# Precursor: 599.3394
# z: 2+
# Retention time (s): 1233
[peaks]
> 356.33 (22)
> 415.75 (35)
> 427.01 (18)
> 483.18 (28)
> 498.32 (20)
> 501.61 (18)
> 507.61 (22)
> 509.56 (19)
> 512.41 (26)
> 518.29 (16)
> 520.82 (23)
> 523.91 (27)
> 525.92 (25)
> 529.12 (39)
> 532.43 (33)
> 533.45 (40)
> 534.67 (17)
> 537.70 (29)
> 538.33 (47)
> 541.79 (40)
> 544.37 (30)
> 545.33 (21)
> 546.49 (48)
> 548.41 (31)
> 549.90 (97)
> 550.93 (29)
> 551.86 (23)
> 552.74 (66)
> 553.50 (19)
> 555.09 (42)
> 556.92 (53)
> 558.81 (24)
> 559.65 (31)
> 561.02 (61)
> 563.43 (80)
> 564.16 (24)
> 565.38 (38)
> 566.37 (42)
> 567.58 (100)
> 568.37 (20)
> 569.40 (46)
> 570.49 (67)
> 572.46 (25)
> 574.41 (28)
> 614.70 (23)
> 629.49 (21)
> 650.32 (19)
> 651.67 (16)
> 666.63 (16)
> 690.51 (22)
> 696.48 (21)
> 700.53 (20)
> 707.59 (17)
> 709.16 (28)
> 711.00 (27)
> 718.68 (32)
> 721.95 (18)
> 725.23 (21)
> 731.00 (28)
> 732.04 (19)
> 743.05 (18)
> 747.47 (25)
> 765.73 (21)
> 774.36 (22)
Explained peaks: -
Candidate peptides: unassigned
Observed mass: 1196.664 Da

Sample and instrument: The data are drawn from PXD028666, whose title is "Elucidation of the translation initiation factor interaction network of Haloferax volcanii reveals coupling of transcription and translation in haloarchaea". Biological source: Haloferax volcanii. Sample details: material: cytoplasmic extract, nickel affinity eluate; extract: His6-tag co-affinity isolation, tryptic digest. Cleaved with trypsin. Instrument: LTQ Orbitrap Velos (fragmentation by CID). Fragment tolerance: 0.5 m/z.